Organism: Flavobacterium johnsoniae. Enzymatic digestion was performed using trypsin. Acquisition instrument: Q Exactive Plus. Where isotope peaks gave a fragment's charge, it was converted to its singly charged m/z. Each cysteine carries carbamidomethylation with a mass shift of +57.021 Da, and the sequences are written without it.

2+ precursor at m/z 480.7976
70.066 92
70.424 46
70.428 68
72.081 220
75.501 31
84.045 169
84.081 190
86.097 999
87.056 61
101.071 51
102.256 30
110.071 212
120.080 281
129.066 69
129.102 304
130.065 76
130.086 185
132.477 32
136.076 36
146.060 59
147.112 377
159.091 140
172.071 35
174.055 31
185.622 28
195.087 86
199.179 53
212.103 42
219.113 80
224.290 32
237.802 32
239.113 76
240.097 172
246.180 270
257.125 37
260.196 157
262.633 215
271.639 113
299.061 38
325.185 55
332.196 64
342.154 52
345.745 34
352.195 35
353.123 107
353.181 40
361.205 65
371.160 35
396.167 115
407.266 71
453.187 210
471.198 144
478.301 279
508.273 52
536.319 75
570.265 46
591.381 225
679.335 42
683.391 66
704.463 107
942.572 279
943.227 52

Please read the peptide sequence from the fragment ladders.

Precursor neutral mass is 959.581 Da (m/z 480.7976, charge state 2+).

y series, C-terminal end first, starting from the mass of water plus a proton (19.018):
y1 147.112: +128.094 = K
y2 260.196: +113.084 = L/I
y3 407.266: +147.070 = F
y4 478.301: +71.035 = A
y5 591.381: +113.080 = L/I
y6 704.463: +113.082 = L/I
Interval from the last y ion to the full peptide (MH+): 256.12 = maybe Q + Q

What the steps support is [256.12 Da]LLAFLK; they leave the rest open. L stands for leucine or isoleucine, which have the same mass.

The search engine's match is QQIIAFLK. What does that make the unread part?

The gap of 256.12 is QQ, calculated 256.117.
The peptide's calculated mass is 959.580 Da.

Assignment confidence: near certain, 99%
Peak assignments: y1 = 147.11 | y2 = 260.20 | y3 = 407.27 | y4 = 478.30 | y5 = 591.38 | y6 = 704.46 | b2 = 257.13 | y1-H2O = 129.10 | y1-NH3 = 130.09 | b2-H2O = 239.11 | b2-NH3 = 240.10 | b3-H2O = 352.20 | b3-NH3 = 353.18 | b5-H2O = 536.32 | b6-H2O = 683.39 | a1 = 101.07 | internal-AF = 219.11 | internal-IAF = 332.20 | imm. Q-NH3 = 84.05 | imm. K-NH3 = 84.08 | imm. L/I = 86.10 | imm. F = 120.08